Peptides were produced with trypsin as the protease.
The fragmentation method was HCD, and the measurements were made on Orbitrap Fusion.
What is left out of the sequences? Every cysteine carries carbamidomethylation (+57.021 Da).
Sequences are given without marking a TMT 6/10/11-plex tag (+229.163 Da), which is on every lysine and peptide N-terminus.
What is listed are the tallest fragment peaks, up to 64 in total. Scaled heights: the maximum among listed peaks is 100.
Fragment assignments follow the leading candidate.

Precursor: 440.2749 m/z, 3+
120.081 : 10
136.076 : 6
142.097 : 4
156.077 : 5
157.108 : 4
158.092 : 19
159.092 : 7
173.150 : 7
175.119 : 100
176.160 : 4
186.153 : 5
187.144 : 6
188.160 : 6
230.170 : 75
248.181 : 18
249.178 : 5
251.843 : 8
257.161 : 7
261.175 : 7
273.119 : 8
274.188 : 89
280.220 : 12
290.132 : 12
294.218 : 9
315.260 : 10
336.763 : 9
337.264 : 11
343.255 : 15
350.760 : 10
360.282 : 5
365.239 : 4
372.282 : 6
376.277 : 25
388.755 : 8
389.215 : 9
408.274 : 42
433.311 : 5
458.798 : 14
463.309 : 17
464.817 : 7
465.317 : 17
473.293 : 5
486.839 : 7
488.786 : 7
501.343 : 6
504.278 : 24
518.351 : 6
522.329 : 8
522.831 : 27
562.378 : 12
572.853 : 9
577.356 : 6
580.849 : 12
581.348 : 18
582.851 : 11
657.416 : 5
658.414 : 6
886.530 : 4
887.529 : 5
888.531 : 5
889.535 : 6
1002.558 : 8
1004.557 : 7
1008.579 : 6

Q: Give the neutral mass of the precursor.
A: With 1.00728 as the proton mass, (m/z − 1.00728) × 3 = 1317.803 Da.

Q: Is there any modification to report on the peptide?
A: Modifications to report: none.

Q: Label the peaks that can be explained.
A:
- y1-18, 157.108
- y1-17, 158.092
- y1, 175.119
- tag ion, 230.170
- y2-17, 273.119
- a1, 315.260
- b1, 343.255
- b2^2, 350.760
- b3^2, 408.274
- b4^2, 458.798
- y6^2, 488.786
- y4, 504.278
- b6^2, 572.853

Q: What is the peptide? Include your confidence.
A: LKDTLDR (95%)

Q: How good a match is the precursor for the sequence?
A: The calculated m/z comes out at 440.2747, for an error of +0.5 ppm.

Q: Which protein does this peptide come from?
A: Phosphodiesterase (Pde8a, Q76KC6), residues 570 to 576.

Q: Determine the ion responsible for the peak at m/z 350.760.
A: The peak at m/z 350.760 is the ion b2^2, which here means the first 2 residues (LK), charge 2+.

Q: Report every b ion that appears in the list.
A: b1, b2, b3, b4 and b6.